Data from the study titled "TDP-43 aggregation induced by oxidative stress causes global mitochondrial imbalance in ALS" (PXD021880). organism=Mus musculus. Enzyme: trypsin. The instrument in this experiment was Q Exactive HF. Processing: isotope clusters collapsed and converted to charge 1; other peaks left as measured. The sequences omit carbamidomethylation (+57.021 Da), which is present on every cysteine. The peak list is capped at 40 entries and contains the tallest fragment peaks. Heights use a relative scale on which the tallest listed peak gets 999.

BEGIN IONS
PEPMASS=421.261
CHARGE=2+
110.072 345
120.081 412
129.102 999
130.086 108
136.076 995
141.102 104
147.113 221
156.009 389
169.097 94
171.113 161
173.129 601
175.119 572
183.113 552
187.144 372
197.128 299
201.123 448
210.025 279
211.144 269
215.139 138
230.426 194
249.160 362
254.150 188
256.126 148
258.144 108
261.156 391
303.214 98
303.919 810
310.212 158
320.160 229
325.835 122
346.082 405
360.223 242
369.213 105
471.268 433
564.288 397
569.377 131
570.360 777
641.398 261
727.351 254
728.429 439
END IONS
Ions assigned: 129.102 y1-H2O; 130.086 y1-NH3; 147.113 y1; 173.129 a2; 183.113 b2-H2O; 201.123 b2; 254.150 b3-H2O; 261.156 y2; 310.212 internal PLV; 360.223 y3; 369.213 b4; 570.360 y5; 641.398 y6; 728.429 y7
Rank 1: ISAPLVNK [confident]
Elemental formula: C38H68N10O11
Calculated monoisotopic mass: 840.5069 Da
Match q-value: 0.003
Source protein: Coenzyme Q-binding protein COQ10 homolog B, mitochondrial (Coq10b, Q3THF9)
Measured neutral mass: 840.507 Da